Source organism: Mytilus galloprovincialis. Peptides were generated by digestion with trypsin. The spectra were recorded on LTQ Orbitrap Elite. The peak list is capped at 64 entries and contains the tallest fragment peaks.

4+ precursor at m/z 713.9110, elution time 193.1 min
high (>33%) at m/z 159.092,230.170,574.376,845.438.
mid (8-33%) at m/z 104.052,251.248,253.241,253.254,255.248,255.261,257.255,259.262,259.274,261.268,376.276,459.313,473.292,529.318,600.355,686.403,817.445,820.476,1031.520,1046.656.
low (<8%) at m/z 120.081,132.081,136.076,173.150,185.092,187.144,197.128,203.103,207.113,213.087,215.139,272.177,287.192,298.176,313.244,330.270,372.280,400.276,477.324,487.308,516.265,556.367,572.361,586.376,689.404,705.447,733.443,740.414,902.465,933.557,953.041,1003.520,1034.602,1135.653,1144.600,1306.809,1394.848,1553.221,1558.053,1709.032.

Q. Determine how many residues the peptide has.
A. 19 residues.

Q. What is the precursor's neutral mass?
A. Subtract 1.00728 from the m/z and multiply the result by 4: 2851.615 Da.

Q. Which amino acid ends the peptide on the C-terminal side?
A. Lysine, i.e. K.

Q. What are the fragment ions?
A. y1 +K(tmt) at 376.28, y2 +T at 477.32, y3 +P at 574.38, y4 +D at 689.40, y5 +K(tmt) at 1046.66, y7 +FI at 1306.81, y11 at 1709.03, b1 +(tmt)-G at 287.19, b2 +I at 400.28, b3 +E at 529.32, b4 +A at 600.36, b6 +NM at 845.44, b7 +W at 1031.52, b8 +L at 1144.60, y2-H2O at 459.31, y3-H2O at 556.37, a2 at 372.28, a4 at 572.36, a6 at 817.45, a7 at 1003.52, internal DP-CO at 185.09, internal LT-CO at 187.14, internal LT-H2O at 197.13, internal TT at 203.10, internal DP at 213.09, internal LT at 215.14, internal K(tmt)D at 473.29, internal IK(tmt)D at 586.38, internal SFIK(tmt) at 705.45, internal FIK(tmt)D at 733.44, immonium M at 104.05, immonium F at 120.08, immonium W at 159.09, tag ion at 230.17

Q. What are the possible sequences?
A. (tmt)-GIEANMWLTTLSFIK(tmt)DPTK(tmt)
Assignment confidence: 0.99